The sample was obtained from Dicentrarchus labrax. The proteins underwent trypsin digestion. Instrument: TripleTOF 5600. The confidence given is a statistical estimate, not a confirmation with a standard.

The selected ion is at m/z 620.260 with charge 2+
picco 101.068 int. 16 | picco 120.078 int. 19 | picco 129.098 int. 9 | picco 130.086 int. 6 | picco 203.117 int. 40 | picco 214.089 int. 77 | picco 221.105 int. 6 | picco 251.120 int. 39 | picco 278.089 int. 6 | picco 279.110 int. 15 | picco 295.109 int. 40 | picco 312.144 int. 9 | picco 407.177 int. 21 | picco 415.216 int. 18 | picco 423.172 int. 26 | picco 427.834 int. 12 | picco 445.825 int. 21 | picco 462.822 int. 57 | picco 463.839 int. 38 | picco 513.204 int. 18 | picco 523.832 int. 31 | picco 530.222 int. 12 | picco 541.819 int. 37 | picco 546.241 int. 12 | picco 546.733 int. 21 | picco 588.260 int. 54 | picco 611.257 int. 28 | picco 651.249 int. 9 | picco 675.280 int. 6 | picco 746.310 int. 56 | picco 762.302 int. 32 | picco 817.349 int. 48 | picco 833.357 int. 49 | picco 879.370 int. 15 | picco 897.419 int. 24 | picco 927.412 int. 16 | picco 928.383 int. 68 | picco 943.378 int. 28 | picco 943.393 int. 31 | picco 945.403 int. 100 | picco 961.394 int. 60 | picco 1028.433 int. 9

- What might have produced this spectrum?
  FM[Oxidation]QASEDHMK
Chance of being right: 99%

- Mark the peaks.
  415.216 → y3
746.310 → y6
817.349 → y7
945.403 → y8
546.733 → y9^2+
295.109 → b2
423.172 → b3
130.086 → y1-NH3
513.204 → y4-NH3
927.412 → y8-H2O
928.383 → y8-NH3
588.260 → p-CH4SO^2+
611.257 → p-H2O^2+
120.078 → F immonium